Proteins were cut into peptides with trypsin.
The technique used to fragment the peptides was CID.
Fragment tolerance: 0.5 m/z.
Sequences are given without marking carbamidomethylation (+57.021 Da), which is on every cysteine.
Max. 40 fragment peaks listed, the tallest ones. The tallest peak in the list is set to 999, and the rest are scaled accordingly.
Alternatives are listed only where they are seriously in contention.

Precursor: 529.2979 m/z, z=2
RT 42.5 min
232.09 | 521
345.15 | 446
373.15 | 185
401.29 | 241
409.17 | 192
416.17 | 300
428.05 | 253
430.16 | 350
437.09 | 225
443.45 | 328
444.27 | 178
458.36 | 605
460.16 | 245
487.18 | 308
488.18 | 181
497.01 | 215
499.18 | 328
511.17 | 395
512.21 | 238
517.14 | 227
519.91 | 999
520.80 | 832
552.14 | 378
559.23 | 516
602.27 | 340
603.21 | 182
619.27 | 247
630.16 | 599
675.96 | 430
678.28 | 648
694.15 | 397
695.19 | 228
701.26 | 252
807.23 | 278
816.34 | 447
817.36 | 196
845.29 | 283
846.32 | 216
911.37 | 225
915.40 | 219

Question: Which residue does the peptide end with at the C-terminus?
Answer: K, that is, lysine.

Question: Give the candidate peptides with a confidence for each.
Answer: AAVDAAVEALK
ID confidence: very strong, 99%

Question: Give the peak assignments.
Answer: 460.16 is y4 | 559.23 is y5 | 630.16 is y6 | 701.26 is y7 | 816.34 is y8 | 409.17 is y8^2 | 915.40 is y9 | 458.36 is y9^2 | 428.05 is b5 | 499.18 is b6 | 911.37 is b10 | 519.91 is p-H2O^2 | 817.36 is y8 13C